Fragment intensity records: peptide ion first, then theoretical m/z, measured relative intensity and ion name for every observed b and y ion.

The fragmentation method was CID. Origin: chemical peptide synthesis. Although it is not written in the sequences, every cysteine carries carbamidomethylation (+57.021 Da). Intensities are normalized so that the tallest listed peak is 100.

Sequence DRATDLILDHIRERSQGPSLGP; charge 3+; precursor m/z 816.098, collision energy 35
- mz[272.135]=1 (b2)
- mz[280.127]=1 (b5²⁺)
- mz[286.176]=1 (y3)
- mz[373.208]=1 (y4)
- mz[393.211]=1 (b7²⁺)
- mz[444.220]=3 (b4)
- mz[470.261]=1 (y5)
- mz[507.267]=1 (b9²⁺)
- mz[514.262]=1 (y10²⁺)
- mz[527.282]=1 (y6)
- mz[559.247]=14 (b5)
- mz[575.796]=1 (b10²⁺)
- mz[592.313]=1 (y11²⁺)
- mz[632.338]=1 (b11²⁺)
- mz[648.855]=1 (y12²⁺)
- mz[655.341]=1 (y7)
- mz[672.331]=1 (b6)
- mz[710.389]=2 (b12²⁺)
- mz[717.384]=100 (y13²⁺)
- mz[742.373]=1 (y8)
- mz[774.898]=6 (y14²⁺)
- mz[774.910]=6 (b13²⁺)
- mz[785.415]=3 (b7)
- mz[831.440]=1 (y15²⁺)
- mz[852.961]=1 (b14²⁺)
- mz[887.982]=2 (y16²⁺)
- mz[896.477]=2 (b15²⁺)
- mz[898.474]=11 (y9)
- mz[898.499]=11 (b8)
- mz[944.524]=33 (y17²⁺)
- mz[960.506]=1 (b16²⁺)
- mz[1002.037]=3 (y18²⁺)
- mz[1013.526]=37 (b9)
- mz[1027.517]=2 (y10)
- mz[1052.561]=2 (y19²⁺)
- mz[1088.079]=11 (y20²⁺)
- mz[1137.601]=1 (b20²⁺)
- mz[1150.585]=1 (b10)
- mz[1166.112]=1 (b21²⁺)
- mz[1166.130]=1 (y21²⁺)
- mz[1183.618]=1 (y11)
- mz[1263.669]=1 (b11)
- mz[1419.770]=1 (b12)

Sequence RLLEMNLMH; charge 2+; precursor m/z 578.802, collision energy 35
- mz[156.077]=1 (y1)
- mz[270.192]=6 (b2)
- mz[287.117]=1 (y2)
- mz[322.183]=1 (b5²⁺)
- mz[323.146]=2 (y5²⁺)
- mz[379.205]=1 (b6²⁺)
- mz[383.277]=8 (b3)
- mz[387.667]=2 (y6²⁺)
- mz[400.201]=4 (y3)
- mz[435.747]=2 (b7²⁺)
- mz[444.209]=5 (y7²⁺)
- mz[500.751]=8 (y8²⁺)
- mz[501.267]=8 (b8²⁺)
- mz[512.319]=20 (b4)
- mz[514.244]=8 (y4)
- mz[643.360]=3 (b5)
- mz[645.285]=4 (y5)
- mz[757.403]=3 (b6)
- mz[774.327]=5 (y6)
- mz[870.487]=6 (b7)
- mz[887.411]=11 (y7)
- mz[1000.495]=100 (y8)
- mz[1001.527]=53 (b8)

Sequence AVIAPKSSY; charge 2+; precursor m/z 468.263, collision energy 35
- mz[171.113]=24 (b2)
- mz[182.081]=4 (y1)
- mz[269.113]=1 (y2)
- mz[284.197]=29 (b3)
- mz[291.150]=5 (y5²⁺)
- mz[334.211]=1 (b7²⁺)
- mz[355.234]=36 (b4)
- mz[356.145]=4 (y3)
- mz[377.727]=1 (b8²⁺)
- mz[383.211]=66 (y7²⁺)
- mz[432.745]=1 (y8²⁺)
- mz[452.287]=1 (b5)
- mz[484.240]=1 (y4)
- mz[580.382]=1 (b6)
- mz[581.293]=83 (y5)
- mz[652.330]=55 (y6)
- mz[667.414]=1 (b7)
- mz[754.446]=10 (b8)
- mz[765.414]=100 (y7)
- mz[864.483]=1 (y8)

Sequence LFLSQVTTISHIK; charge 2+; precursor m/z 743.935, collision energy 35
- mz[260.197]=3 (y2)
- mz[261.160]=17 (b2)
- mz[374.244]=7 (b3)
- mz[397.256]=10 (y3)
- mz[400.237]=1 (y7²⁺)
- mz[449.771]=1 (y8²⁺)
- mz[461.276]=5 (b4)
- mz[484.288]=62 (y4)
- mz[513.801]=3 (y9²⁺)
- mz[557.317]=27 (y10²⁺)
- mz[589.334]=8 (b5)
- mz[597.372]=20 (y5)
- mz[613.859]=54 (y11²⁺)
- mz[614.340]=25 (b11²⁺)
- mz[687.393]=19 (y12²⁺)
- mz[688.403]=19 (b6)
- mz[698.420]=34 (y6)
- mz[789.451]=5 (b7)
- mz[799.467]=100 (y7)
- mz[890.498]=5 (b8)
- mz[898.536]=59 (y8)
- mz[1003.582]=8 (b9)
- mz[1026.594]=30 (y9)
- mz[1090.614]=3 (b10)
- mz[1113.626]=58 (y10)
- mz[1226.710]=22 (y11)
- mz[1227.673]=15 (b11)
- mz[1340.757]=15 (b12)
- mz[1373.779]=1 (y12)

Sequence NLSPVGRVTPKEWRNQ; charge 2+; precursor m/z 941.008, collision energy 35
- mz[315.166]=2 (b3)
- mz[412.219]=3 (b4)
- mz[412.243]=3 (b8²⁺)
- mz[417.220]=3 (y3)
- mz[511.287]=1 (b5)
- mz[511.293]=1 (b10²⁺)
- mz[529.773]=1 (y8²⁺)
- mz[568.309]=3 (b6)
- mz[575.341]=2 (b11²⁺)
- mz[579.307]=2 (y9²⁺)
- mz[603.300]=100 (y4)
- mz[657.357]=2 (y10²⁺)
- mz[685.868]=3 (y11²⁺)
- mz[724.410]=13 (b7)
- mz[732.342]=8 (y5)
- mz[735.402]=1 (y12²⁺)
- mz[783.929]=13 (y13²⁺)
- mz[810.952]=51 (b14²⁺)
- mz[823.478]=12 (b8)
- mz[827.445]=13 (y14²⁺)
- mz[860.437]=8 (y6)
- mz[867.974]=83 (b15²⁺)
- mz[883.987]=17 (y15²⁺)
- mz[924.526]=41 (b9)
- mz[957.490]=22 (y7)
- mz[1021.579]=1 (b10)
- mz[1058.538]=15 (y8)
- mz[1149.674]=28 (b11)
- mz[1157.606]=13 (y9)
- mz[1278.716]=85 (b12)
- mz[1313.707]=1 (y10)
- mz[1370.729]=1 (y11)
- mz[1464.796]=4 (b13)
- mz[1469.797]=1 (y12)
- mz[1566.850]=1 (y13)
- mz[1620.897]=1 (b14)
- mz[1653.882]=1 (y14)
- mz[1734.940]=1 (b15)

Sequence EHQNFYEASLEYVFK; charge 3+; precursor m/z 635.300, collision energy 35
- mz[197.128]=1 (y3²⁺)
- mz[198.087]=1 (b3²⁺)
- mz[255.109]=1 (b4²⁺)
- mz[267.109]=2 (b2)
- mz[294.181]=9 (y2)
- mz[328.643]=2 (b5²⁺)
- mz[343.181]=2 (y5²⁺)
- mz[393.250]=6 (y3)
- mz[395.167]=1 (b3)
- mz[399.723]=13 (y6²⁺)
- mz[410.175]=8 (b6²⁺)
- mz[443.239]=12 (y7²⁺)
- mz[474.696]=21 (b7²⁺)
- mz[478.758]=15 (y8²⁺)
- mz[509.210]=3 (b4)
- mz[510.215]=60 (b8²⁺)
- mz[543.279]=10 (y9²⁺)
- mz[553.731]=100 (b9²⁺)
- mz[556.313]=30 (y4)
- mz[610.273]=65 (b10²⁺)
- mz[624.811]=10 (y10²⁺)
- mz[656.279]=11 (b5)
- mz[674.794]=18 (b11²⁺)
- mz[685.356]=61 (y5)
- mz[698.345]=9 (y11²⁺)
- mz[755.367]=5 (y12²⁺)
- mz[756.326]=19 (b12²⁺)
- mz[798.440]=86 (y6)
- mz[805.860]=38 (b13²⁺)
- mz[819.342]=7 (b6)
- mz[819.396]=7 (y13²⁺)
- mz[879.394]=25 (b14²⁺)
- mz[885.472]=52 (y7)
- mz[887.925]=2 (y14²⁺)
- mz[948.385]=13 (b7)
- mz[956.509]=17 (y8)
- mz[1019.422]=8 (b8)
- mz[1085.551]=8 (y9)
- mz[1106.454]=6 (b9)
- mz[1219.538]=1 (b10)
- mz[1248.615]=1 (y10)

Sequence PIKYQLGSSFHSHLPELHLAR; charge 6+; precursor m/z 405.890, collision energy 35
- mz[166.105]=1 (y4³⁺)
- mz[170.123]=1 (b3²⁺)
- mz[175.119]=5 (y1)
- mz[180.124]=6 (y3²⁺)
- mz[203.799]=1 (y5³⁺)
- mz[211.144]=6 (b2)
- mz[246.156]=10 (y2)
- mz[248.653]=9 (y4²⁺)
- mz[279.164]=44 (y7³⁺)
- mz[305.195]=14 (y5²⁺)
- mz[316.859]=16 (y8³⁺)
- mz[339.239]=1 (b3)
- mz[359.240]=17 (y3)
- mz[369.716]=6 (y6²⁺)
- mz[372.226]=6 (b6²⁺)
- mz[391.556]=15 (y10³⁺)
- mz[418.243]=74 (y7²⁺)
- mz[420.224]=2 (b11³⁺)
- mz[437.242]=19 (y11³⁺)
- mz[449.235]=4 (b12³⁺)
- mz[474.785]=9 (y8²⁺)
- mz[487.769]=8 (b9²⁺)
- mz[494.921]=100 (b13³⁺)
- mz[496.299]=12 (y4)
- mz[502.302]=2 (b4)
- mz[515.276]=6 (y13³⁺)
- mz[532.616]=13 (b14³⁺)
- mz[543.314]=3 (y9²⁺)
- mz[544.286]=7 (y14³⁺)
- mz[561.303]=2 (b10²⁺)
- mz[563.294]=11 (y15³⁺)
- mz[586.830]=2 (y10²⁺)
- mz[600.988]=9 (y16³⁺)
- mz[607.981]=6 (b16³⁺)
- mz[609.383]=13 (y5)
- mz[629.833]=6 (b11²⁺)
- mz[643.674]=1 (y17³⁺)
- mz[645.676]=9 (b17³⁺)
- mz[655.360]=2 (y11²⁺)
- mz[673.349]=8 (b12²⁺)
- mz[691.362]=1 (b18³⁺)
- mz[698.029]=2 (y18³⁺)
- mz[728.894]=1 (y12²⁺)
- mz[738.426]=3 (y6)
- mz[741.878]=11 (b13²⁺)
- mz[772.410]=1 (y13²⁺)
- mz[778.422]=1 (y20³⁺)
- mz[798.420]=2 (b14²⁺)
- mz[800.466]=1 (b7)
- mz[815.926]=1 (y14²⁺)
- mz[835.478]=1 (y7)
- mz[844.437]=1 (y15²⁺)
- mz[887.499]=1 (b8)
- mz[900.979]=1 (y16²⁺)
- mz[911.468]=1 (b16²⁺)
- mz[948.562]=1 (y8)
- mz[968.010]=1 (b17²⁺)
- mz[974.531]=1 (b9)
- mz[1046.540]=1 (y18²⁺)
- mz[1093.081]=1 (b19²⁺)
- mz[1121.599]=1 (b10)
- mz[1258.658]=1 (b11)

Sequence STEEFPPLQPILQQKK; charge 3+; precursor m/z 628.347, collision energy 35
- mz[189.087]=1 (b2)
- mz[202.137]=1 (y3²⁺)
- mz[266.166]=1 (y4²⁺)
- mz[275.208]=1 (y2)
- mz[318.130]=2 (b3)
- mz[322.708]=1 (y5²⁺)
- mz[379.250]=1 (y6²⁺)
- mz[403.266]=1 (y3)
- mz[427.777]=3 (y7²⁺)
- mz[447.172]=6 (b4)
- mz[491.806]=1 (y8²⁺)
- mz[531.325]=1 (y4)
- mz[548.348]=4 (y9²⁺)
- mz[594.241]=14 (b5)
- mz[596.874]=8 (y10²⁺)
- mz[644.409]=1 (y5)
- mz[645.401]=100 (y11²⁺)
- mz[691.293]=1 (b6)
- mz[718.935]=52 (y12²⁺)
- mz[757.493]=1 (y6)
- mz[783.456]=34 (y13²⁺)
- mz[788.346]=1 (b7)
- mz[847.977]=51 (y14²⁺)
- mz[854.546]=4 (y7)
- mz[898.501]=1 (y15²⁺)
- mz[901.430]=1 (b8)
- mz[1029.489]=1 (b9)
- mz[1126.542]=1 (b10)
- mz[1192.741]=1 (y10)
- mz[1289.794]=1 (y11)

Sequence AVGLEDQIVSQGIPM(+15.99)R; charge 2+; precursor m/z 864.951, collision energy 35
- mz[322.154]=1 (y2)
- mz[341.218]=1 (b4)
- mz[419.207]=87 (y3)
- mz[452.239]=1 (y8²⁺)
- mz[470.261]=1 (b5)
- mz[532.291]=6 (y4)
- mz[585.288]=2 (b6)
- mz[589.313]=15 (y5)
- mz[630.324]=1 (y11²⁺)
- mz[694.846]=1 (y12²⁺)
- mz[713.346]=2 (b7)
- mz[717.371]=7 (y6)
- mz[751.388]=1 (y13²⁺)
- mz[804.403]=29 (y7)
- mz[826.430]=10 (b8)
- mz[829.433]=1 (y15²⁺)
- mz[903.472]=14 (y8)
- mz[925.499]=19 (b9)
- mz[1012.531]=4 (b10)
- mz[1016.556]=4 (y9)
- mz[1140.589]=15 (b11)
- mz[1144.614]=2 (y10)
- mz[1197.611]=7 (b12)
- mz[1259.641]=3 (y11)
- mz[1310.695]=100 (b13)
- mz[1388.684]=2 (y12)
- mz[1407.748]=1 (b14)
- mz[1501.768]=1 (y13)
- mz[1554.783]=3 (b15)
- mz[1558.789]=1 (y14)